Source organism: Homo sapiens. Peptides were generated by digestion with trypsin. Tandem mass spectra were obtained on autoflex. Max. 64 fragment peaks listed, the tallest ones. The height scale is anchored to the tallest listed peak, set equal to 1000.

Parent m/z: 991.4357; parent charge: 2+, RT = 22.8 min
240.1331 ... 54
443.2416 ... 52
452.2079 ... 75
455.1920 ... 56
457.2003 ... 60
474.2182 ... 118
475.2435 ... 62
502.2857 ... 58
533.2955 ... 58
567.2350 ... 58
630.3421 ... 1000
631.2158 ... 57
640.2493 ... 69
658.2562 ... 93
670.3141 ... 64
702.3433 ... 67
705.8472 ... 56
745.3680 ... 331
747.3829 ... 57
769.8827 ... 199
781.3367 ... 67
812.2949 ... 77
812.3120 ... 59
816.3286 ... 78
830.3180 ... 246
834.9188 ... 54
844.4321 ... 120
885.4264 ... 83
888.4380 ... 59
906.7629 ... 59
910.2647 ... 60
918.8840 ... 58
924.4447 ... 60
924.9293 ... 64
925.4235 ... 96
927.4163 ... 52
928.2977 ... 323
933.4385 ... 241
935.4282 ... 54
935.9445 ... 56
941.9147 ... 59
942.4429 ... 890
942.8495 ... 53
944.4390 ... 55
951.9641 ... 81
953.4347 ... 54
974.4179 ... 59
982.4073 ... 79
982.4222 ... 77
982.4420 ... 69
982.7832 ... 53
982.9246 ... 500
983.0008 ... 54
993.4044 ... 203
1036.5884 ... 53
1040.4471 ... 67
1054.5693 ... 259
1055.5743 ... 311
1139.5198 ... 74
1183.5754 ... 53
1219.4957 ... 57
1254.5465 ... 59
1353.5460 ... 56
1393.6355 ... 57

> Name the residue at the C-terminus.
Lysine [K].

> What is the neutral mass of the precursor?
Subtract 1.00728 from the m/z and multiply the result by 2: 1980.857 Da.

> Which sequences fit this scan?
1) ESEKS(+79.97)DGDPIVDPEKEK, probability 99%

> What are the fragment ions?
{"474.2182": "b4", "533.2955": "y4", "630.3421": "y5", "658.2562": "b6-H3PO4", "705.8472": "y13-H3PO4 2+", "745.3680": "y6", "769.8827": "y14-H3PO4 2+", "830.3180": "b8-H3PO4", "844.4321": "y7", "910.2647": "b8-H2O", "928.2977": "b8", "942.4429": "precursor-H3PO4 2+", "982.4222": "precursor-H2O 2+", "982.9246": "precursor-NH3 2+", "1040.4471": "b10-H3PO4", "1054.5693": "y9", "1055.5743": "y9 isotope", "1139.5198": "b11-H3PO4", "1219.4957": "b11-H2O", "1254.5465": "b12-H3PO4"}

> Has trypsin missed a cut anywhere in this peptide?
Number missed: 2, directly after K4 and K15.